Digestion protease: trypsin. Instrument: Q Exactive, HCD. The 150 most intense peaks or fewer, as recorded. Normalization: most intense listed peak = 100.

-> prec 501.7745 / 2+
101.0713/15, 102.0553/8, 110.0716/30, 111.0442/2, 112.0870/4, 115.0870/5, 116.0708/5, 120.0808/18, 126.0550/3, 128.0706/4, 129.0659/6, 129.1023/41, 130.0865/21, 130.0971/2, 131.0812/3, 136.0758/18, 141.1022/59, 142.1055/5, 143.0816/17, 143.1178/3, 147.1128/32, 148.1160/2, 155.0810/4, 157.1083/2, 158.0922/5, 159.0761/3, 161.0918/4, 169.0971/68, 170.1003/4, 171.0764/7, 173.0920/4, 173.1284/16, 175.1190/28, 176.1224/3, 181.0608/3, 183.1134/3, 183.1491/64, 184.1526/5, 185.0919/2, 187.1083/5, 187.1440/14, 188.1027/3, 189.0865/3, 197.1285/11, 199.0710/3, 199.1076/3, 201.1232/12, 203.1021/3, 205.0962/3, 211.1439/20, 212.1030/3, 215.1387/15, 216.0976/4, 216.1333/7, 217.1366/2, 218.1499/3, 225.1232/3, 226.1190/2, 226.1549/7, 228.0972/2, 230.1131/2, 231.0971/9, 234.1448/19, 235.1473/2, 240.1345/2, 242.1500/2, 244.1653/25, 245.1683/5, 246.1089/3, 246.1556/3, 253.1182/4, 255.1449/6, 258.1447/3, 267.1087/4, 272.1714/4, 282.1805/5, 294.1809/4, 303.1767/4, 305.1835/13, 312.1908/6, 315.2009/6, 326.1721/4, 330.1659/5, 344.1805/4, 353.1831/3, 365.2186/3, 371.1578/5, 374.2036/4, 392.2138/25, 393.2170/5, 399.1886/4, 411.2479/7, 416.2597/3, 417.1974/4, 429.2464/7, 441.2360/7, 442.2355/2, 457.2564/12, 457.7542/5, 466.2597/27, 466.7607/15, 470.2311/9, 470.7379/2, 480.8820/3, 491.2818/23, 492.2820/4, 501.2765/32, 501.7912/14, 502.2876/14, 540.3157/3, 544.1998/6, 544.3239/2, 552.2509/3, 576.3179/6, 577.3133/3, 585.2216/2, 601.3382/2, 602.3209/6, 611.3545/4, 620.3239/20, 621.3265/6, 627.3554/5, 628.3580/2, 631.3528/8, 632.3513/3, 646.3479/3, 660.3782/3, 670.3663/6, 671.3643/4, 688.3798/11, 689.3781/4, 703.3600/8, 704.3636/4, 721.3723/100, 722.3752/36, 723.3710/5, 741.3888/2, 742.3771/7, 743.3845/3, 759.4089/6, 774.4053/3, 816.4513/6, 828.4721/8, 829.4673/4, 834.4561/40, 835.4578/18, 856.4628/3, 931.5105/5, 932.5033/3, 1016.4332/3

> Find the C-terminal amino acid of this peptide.
Lysine (K).

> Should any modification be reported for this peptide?
None to report.

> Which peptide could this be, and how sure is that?
APITEVSASK
Chance of being right: 0.90

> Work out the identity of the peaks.
| m/z | ion |
|---|---|
| 102.0553 | imm. E |
| 129.1023 | y1-H2O |
| 130.0865 | y1-NH3 |
| 131.0812 | int(SA-CO) |
| 141.1022 | a2 |
| 142.1055 | a2 13C |
| 147.1128 | y1 |
| 148.1160 | y1 13C |
| 159.0761 | int(SA) |
| 169.0971 | b2 |
| 170.1003 | b2 13C |
| 183.1491 | int(PI-CO) |
| 184.1526 | int(PI-CO) 13C |
| 187.1083 | int(VS) |
| 187.1440 | int(IT-CO) |
| 197.1285 | int(IT-H2O) |
| 203.1021 | int(TE-CO) |
| 211.1439 | int(PI) |
| 215.1387 | int(IT) |
| 216.1333 | y2-H2O |
| 217.1366 | y2-H2O 13C |
| 228.0972 | int(SAS-H2O) |
| 231.0971 | int(TE) |
| 234.1448 | y2 |
| 235.1473 | y2 13C |
| 240.1345 | int(VSA-H2O) |
| 246.1089 | int(SAS) |
| 258.1447 | int(VSA) |
| 282.1805 | b3 |
| 294.1809 | int(PIT-H2O) |
| 305.1835 | y3 |
| 312.1908 | int(PIT) |
| 326.1721 | int(ITE-H2O) |
| 330.1659 | int(TEV) |
| 344.1805 | int(ITE) |
| 365.2186 | b4-H2O |
| 374.2036 | y4-H2O |
| 392.2138 | y4 |
| 393.2170 | y4 13C |
| 417.1974 | int(TEVS) |
| 441.2360 | int(PITE) |
| 442.2355 | int(PITE) 13C |
| 457.2564 | y9-H2O 2+ |
| 457.7542 | y9-H2O 2+ 13C |
| 466.2597 | y9 2+ |
| 466.7607 | y9 2+ 13C |
| 491.2818 | y5 |
| 492.2820 | y5 13C |
| 620.3239 | y6 |
| 621.3265 | y6 13C |
| 703.3600 | y7-H2O |
| 704.3636 | y7-H2O 13C |
| 721.3723 | y7 |
| 722.3752 | y7 13C |
| 816.4513 | y8-H2O |
| 834.4561 | y8 |
| 835.4578 | y8 13C |
| 931.5105 | y9 |

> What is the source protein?
Protein 4.1 homolog (cora, Q9V8R9), residues 1107 to 1116.

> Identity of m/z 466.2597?
m/z 466.2597 is due to y9 2+, that is, the last 9 residues (PITEVSASK), charge 2+.

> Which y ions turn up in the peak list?
y1, y2, y3, y4, y5, y6, y7, y8 and y9.